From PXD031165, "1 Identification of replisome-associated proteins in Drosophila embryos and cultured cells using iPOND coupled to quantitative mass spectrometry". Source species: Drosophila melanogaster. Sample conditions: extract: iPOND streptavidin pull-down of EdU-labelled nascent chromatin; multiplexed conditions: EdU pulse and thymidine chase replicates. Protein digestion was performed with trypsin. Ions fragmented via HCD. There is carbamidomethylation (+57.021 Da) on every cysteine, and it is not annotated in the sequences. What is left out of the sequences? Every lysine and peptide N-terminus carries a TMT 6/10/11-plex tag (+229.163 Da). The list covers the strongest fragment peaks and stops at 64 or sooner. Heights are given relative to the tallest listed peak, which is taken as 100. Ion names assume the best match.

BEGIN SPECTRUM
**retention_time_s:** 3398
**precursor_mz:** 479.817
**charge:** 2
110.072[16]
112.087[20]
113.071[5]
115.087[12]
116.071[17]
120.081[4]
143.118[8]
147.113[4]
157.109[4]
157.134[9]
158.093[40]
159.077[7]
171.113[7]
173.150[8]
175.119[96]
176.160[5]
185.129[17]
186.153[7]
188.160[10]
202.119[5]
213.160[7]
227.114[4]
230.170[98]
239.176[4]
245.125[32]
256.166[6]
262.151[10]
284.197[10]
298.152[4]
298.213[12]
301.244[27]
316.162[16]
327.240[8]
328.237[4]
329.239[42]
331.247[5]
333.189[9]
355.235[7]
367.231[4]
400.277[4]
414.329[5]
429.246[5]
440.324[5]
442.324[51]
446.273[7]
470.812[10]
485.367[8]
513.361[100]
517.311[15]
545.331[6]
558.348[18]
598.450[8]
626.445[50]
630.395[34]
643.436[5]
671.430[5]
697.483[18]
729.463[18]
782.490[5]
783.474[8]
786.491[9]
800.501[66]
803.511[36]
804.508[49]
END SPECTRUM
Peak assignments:
- R-NH3 immonium, 112.087
- y1-H2O, 157.109
- internal LA-CO, 157.134
- y1-NH3, 158.093
- internal AS, 159.077
- y1, 175.119
- internal LA, 185.129
- whole tag, 230.170
- y2-NH3, 245.125
- internal AIA, 256.166
- y2, 262.151
- internal LAI, 298.213
- a1, 301.244
- y3-NH3, 316.162
- b1, 329.239
- y3, 333.189
- a2, 414.329
- y4-NH3, 429.246
- b2, 442.324
- y4, 446.273
- p-H2O^2, 470.812
- a3, 485.367
- b3, 513.361
- y5, 517.311
- a4, 598.450
- b4, 626.445
- y6, 630.395
- b5, 697.483
Ranked matches:
1. VLAIASR 99%
Molecular formula: C40[13C]4H80N11[15N]O11
Monoisotopic mass: 957.6174 Da
Intensity explained: 65%
Bond coverage: 6 of 6
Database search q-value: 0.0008
Measured neutral mass: 957.619 Da
Residues whose order the peaks leave open: none